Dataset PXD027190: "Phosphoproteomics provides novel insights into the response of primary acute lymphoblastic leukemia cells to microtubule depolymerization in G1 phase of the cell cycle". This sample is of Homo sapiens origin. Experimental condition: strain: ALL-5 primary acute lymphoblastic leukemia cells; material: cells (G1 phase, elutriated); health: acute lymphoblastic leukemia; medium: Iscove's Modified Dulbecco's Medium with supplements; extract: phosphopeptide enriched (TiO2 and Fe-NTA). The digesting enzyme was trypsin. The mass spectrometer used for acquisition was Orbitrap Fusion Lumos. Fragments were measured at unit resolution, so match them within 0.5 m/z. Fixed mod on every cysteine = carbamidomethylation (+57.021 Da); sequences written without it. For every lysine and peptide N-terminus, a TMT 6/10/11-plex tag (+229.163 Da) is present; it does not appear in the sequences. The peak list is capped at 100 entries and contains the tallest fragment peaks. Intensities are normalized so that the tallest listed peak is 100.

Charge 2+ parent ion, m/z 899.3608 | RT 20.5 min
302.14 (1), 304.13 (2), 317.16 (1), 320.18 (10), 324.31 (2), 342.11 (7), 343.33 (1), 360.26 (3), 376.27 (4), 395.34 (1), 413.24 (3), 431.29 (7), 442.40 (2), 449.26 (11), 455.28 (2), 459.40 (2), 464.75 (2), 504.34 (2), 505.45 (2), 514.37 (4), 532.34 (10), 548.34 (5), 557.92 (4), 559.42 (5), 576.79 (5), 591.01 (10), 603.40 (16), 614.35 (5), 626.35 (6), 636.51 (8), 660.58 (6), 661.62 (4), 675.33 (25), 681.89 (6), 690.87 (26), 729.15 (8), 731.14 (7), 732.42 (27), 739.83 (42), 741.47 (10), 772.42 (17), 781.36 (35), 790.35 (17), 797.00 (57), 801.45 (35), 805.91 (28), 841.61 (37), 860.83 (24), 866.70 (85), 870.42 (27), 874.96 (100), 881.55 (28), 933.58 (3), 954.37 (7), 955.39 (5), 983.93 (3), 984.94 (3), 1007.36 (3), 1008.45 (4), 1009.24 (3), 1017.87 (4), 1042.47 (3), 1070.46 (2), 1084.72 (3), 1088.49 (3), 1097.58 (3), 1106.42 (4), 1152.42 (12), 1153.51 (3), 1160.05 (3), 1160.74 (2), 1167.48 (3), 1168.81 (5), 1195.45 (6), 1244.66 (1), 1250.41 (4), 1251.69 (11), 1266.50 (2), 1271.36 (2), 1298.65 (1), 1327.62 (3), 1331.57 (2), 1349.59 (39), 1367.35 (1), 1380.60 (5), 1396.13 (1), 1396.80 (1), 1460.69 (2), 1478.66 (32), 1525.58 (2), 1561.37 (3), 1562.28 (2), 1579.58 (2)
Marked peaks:
- 320.18: y3
- 449.26: y4
- 548.34: y5
- 1195.45: y10
- 431.29: b2
- 532.34: b3
- 603.40: b4
- 1250.41: b9
- 1349.59: b10
- 1478.66: b11
- 1579.58: b12
- 954.37: y8-NH3
- 1097.58: y10-H3PO4
- 413.24: b2-H2O
- 514.37: b3-H2O
- 1152.42: b9-H3PO4
- 1251.69: b10-H3PO4
- 1331.57: b10-H2O
- 1380.60: b11-H3PO4
- 504.34: a3
- 1153.51: b9-H3PO4 13C
Rank 1: SNTAGS(+79.97)QS(+79.97)QVETEA
Assignment confidence: very high
Competing matches: n/a
PTMs: phosphorylation on S6 and phosphorylation on S8 | Chemical formula: C62[13C]4H111N18[15N]O35P2 | Matched intensity: 20% | Bonds covered: 7 of 13 | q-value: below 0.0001 | Source protein: Peptidyl-prolyl cis-trans isomerase FKBP4 (FKBP4, Q02790) | Protein's organism: Homo sapiens | Observed mass: 1796.707 Da | Residues whose order the peaks leave open: S1-N2, G5-Q9, E13-A14